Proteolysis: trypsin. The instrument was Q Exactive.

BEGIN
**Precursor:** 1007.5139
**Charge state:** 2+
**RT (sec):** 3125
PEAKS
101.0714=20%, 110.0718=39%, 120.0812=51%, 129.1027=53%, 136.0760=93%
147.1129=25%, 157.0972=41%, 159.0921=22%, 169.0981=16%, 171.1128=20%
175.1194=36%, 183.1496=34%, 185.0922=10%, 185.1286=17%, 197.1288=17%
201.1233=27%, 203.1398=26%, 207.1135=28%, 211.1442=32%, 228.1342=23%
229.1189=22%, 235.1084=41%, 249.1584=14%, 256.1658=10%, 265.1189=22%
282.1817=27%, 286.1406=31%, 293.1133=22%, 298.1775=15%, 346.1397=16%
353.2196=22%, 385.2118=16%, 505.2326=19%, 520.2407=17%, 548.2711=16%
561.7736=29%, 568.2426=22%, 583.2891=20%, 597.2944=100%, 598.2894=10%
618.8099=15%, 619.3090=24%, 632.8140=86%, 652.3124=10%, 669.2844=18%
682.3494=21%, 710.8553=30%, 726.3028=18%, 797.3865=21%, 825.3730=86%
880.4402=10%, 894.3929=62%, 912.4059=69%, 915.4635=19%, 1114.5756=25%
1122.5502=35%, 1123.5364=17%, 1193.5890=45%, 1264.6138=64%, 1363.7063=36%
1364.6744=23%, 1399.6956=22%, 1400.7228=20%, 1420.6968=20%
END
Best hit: LSDHDTGVSPLAAVGVEYAL, 99%
Modified residues: none
Monoisotopic mass: 2013.0055 Da
Precursor mass error: +3.9 ppm
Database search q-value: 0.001
Observed mass: 2013.013 Da
Stretches of unproven order: L1-S2, D3-D5, V16-Y18, A19-L20
Labelled peaks:
mz,ion
203.1398,y2
201.1233,b2
568.2426,b5
669.2844,b6
726.3028,b7
825.3730,b8
912.4059,b9
505.2326,b10++
1122.5502,b11
561.7736,b11++
1193.5890,b12
597.2944,b12++
1264.6138,b13
632.8140,b13++
1363.7063,b14
682.3494,b14++
1420.6968,b15
710.8553,b15++
185.1286,y2-H2O
894.3929,b9-H2O
129.1027,internal GV-CO
157.0972,internal GV
171.1128,internal AV
183.1496,internal PL-CO
185.0922,internal SP
207.1135,internal YA-CO
211.1442,internal PL
228.1342,internal AVG
229.1189,internal VE
235.1084,internal YA
256.1658,internal LAA
265.1189,internal EY-CO
282.1817,internal PLA
286.1406,internal GVE
293.1133,internal EY
298.1775,internal SPL
353.2196,internal PLAA
110.0718,H immonium
136.0760,Y immonium